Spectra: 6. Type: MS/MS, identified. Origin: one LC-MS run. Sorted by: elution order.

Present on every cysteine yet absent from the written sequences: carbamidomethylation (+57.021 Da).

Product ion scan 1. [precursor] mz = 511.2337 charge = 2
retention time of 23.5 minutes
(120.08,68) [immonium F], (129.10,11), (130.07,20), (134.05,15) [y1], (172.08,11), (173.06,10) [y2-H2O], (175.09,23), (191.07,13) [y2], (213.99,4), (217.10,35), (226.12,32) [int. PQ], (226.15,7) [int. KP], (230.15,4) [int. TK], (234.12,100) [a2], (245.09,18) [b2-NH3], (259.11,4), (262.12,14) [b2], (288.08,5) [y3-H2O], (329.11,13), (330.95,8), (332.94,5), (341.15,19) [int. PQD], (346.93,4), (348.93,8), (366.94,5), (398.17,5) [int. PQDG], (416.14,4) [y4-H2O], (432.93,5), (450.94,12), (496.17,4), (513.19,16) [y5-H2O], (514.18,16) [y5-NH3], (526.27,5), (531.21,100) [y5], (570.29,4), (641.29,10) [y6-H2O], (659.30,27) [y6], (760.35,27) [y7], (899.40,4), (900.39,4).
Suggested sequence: NFTKPQDGD
Confidence: 99%
Molecular formula: C43H64N12O17 | Source protein: Deoxynucleoside triphosphate triphosphohydrolase SAMHD1 (SAMHD1, Q9Y3Z3)

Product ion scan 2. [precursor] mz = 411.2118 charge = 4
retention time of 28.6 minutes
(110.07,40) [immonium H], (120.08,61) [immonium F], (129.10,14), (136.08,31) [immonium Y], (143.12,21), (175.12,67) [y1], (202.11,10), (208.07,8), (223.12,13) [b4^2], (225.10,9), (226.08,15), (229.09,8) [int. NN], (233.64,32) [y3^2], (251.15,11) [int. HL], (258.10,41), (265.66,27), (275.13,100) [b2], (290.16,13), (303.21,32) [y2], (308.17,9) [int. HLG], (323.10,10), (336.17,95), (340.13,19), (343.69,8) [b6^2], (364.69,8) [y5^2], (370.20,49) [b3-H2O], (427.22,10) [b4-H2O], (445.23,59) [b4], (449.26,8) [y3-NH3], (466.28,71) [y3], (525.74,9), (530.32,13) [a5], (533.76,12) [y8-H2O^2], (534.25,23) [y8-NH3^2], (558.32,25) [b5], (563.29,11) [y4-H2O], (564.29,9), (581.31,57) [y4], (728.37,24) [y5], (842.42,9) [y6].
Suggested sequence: HHLGIQNNFDYKR
Confidence: 99%
Molecular formula: C73H108N24O20 | Source protein: Deoxynucleoside triphosphate triphosphohydrolase SAMHD1 (SAMHD1, Q9Y3Z3)

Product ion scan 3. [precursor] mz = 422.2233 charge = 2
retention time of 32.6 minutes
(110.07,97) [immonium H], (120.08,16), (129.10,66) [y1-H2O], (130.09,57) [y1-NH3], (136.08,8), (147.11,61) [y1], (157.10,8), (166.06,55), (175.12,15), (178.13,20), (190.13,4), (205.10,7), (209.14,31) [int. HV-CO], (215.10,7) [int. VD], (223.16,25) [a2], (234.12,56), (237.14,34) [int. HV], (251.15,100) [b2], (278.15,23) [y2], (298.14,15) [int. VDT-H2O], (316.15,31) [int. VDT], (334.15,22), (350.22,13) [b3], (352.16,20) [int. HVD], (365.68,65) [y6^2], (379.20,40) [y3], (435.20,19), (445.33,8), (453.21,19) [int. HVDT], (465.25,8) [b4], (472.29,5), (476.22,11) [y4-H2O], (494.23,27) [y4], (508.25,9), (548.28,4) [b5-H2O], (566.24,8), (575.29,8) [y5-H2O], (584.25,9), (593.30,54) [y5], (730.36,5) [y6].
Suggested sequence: IHVDTMK
Confidence: 99%
Molecular formula: C36H62N10O11S | Source protein: Deoxynucleoside triphosphate triphosphohydrolase SAMHD1 (SAMHD1, Q9Y3Z3)

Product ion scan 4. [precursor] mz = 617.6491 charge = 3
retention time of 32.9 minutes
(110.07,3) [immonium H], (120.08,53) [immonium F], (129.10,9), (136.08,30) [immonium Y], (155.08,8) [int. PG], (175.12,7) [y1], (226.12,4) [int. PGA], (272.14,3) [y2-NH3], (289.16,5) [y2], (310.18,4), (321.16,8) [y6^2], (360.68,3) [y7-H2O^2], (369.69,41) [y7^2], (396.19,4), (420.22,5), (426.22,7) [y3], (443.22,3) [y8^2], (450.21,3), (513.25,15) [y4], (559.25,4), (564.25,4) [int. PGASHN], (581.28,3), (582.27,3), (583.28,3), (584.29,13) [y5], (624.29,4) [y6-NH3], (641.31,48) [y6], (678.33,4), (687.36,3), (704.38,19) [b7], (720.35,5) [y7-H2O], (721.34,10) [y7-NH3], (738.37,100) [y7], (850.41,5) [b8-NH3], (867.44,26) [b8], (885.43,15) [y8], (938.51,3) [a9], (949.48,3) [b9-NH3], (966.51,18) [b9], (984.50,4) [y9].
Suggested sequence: KQLGGGYYVFPGASHNR
Confidence: 99%
Molecular formula: C84H123N25O23 | Source protein: Deoxynucleoside triphosphate triphosphohydrolase SAMHD1 (SAMHD1, Q9Y3Z3)

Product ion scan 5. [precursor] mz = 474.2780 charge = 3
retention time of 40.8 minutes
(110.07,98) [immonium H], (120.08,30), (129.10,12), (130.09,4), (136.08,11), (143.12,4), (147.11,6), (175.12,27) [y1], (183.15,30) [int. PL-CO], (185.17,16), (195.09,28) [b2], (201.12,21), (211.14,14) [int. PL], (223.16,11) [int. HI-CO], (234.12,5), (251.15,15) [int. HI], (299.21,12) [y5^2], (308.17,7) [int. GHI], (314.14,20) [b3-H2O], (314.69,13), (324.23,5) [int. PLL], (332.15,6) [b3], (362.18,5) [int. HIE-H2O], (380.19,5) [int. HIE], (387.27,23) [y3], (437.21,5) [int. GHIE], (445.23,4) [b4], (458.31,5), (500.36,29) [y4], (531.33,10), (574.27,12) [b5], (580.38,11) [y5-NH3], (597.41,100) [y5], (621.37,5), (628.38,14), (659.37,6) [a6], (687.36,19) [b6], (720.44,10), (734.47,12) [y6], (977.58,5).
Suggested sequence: HGHIELHPLLVR
Confidence: 99%
Molecular formula: C65H105N21O15 | Source protein: Deoxynucleoside triphosphate triphosphohydrolase SAMHD1 (SAMHD1, Q9Y3Z3)

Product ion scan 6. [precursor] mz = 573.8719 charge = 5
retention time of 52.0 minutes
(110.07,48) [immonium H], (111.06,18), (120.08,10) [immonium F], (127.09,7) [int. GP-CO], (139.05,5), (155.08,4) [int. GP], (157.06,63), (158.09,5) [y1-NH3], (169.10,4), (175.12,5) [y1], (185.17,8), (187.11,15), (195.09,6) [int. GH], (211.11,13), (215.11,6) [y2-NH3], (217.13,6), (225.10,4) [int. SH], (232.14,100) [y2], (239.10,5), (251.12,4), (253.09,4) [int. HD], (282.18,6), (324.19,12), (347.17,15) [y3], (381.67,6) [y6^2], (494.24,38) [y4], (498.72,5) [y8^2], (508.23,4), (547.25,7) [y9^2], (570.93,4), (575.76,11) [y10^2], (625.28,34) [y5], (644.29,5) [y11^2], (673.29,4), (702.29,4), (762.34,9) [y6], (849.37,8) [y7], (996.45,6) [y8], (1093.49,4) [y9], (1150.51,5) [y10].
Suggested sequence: (+42.01)-VLCVQIAGLCHDLGHGPFSHMFDGR
Confidence: 90%
Molecular formula: C125H189N37O35S3 | Source protein: Deoxynucleoside triphosphate triphosphohydrolase SAMHD1 (SAMHD1, Q9Y3Z3)

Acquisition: The origin of the sample is Homo sapiens. The technique used to fragment the peptides was HCD.